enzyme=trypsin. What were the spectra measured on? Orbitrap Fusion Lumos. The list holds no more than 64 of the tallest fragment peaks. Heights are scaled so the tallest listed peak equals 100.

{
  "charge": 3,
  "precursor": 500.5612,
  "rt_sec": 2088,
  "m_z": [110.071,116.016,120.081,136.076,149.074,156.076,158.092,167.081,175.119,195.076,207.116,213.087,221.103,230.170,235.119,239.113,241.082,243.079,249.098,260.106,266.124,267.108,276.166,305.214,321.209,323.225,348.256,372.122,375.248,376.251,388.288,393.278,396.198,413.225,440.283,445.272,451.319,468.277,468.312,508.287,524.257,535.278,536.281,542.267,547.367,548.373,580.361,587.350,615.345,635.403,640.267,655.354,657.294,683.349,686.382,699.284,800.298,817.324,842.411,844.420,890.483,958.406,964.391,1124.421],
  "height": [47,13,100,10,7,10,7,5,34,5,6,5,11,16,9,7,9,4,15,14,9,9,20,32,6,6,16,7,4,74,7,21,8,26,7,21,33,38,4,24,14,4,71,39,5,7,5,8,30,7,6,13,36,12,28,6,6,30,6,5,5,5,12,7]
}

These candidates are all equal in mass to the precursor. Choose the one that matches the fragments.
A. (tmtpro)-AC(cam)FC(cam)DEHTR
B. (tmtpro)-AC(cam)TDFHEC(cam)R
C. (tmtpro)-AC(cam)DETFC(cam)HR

A

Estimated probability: 99%
Interpreted peaks: {"immonium H": 110.071, "immonium F": 120.081, "y1-NH3": 158.092, "y1": 175.119, "y3++": 207.116, "int HT-H2O": 221.103, "int HT": 239.113, "int EH-H2O": 249.098, "int EH": 267.108, "y2": 276.166, "tag ion": 305.214, "a1": 348.256, "b1": 376.251, "y3-NH3": 396.198, "y3": 413.225, "a2": 508.287, "y4-H2O": 524.257, "b2": 536.281, "y4": 542.267, "y5-NH3": 640.267, "a3": 655.354, "y5": 657.294, "b3": 683.349, "y6-NH3": 800.298, "y6": 817.324, "b5": 958.406, "y7": 964.391, "y8": 1124.421}